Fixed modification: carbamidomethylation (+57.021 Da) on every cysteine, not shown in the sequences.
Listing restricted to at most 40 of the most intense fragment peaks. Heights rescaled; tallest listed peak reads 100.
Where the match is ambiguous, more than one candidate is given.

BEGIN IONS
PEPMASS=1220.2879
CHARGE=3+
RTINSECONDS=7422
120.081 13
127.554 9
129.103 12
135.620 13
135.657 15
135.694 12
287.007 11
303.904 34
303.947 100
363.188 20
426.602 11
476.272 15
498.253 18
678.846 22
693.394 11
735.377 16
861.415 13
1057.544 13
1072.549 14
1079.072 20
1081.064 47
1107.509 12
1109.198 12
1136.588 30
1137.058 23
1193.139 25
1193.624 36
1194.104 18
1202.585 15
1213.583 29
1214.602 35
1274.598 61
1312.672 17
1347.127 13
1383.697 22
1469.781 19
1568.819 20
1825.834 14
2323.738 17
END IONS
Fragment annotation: 363.188 = y3 +TDK; 476.272 = y4 +I; 861.415 = y8; 1274.598 = y12; 678.846 = b12++; 1469.781 = b13 +L; 735.377 = b13++; 1568.819 = b14 +V; 1079.072 = b19++; 1136.588 = b20++ +D; 1193.139 = b21++ +L; 129.103 = y1-H2O; 1214.602 = p-NH3+++; 120.081 = imm F
Ranking:
1) MLAEDELRDAVLLVFANKQDLPNAMNAAEITDK | 0.90
Elemental formula: C158H260N42O53S2
Theoretical neutral mass: 3657.8382 Da
Precursor mass error: +1.0 ppm
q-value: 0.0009
Observed mass: 3657.842 Da
Residues the ladder does not order: M1-L12, F15-Q19, P22-M25, N26-E29, T31-K33

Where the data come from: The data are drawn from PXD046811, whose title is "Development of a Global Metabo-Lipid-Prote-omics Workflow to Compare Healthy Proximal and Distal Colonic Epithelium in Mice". The sample was prepared from Mus musculus. Sample details: genotype: wild type; health: healthy. Digestion was done with trypsin. Data were collected with HCD fragmentation on Q Exactive HF-X.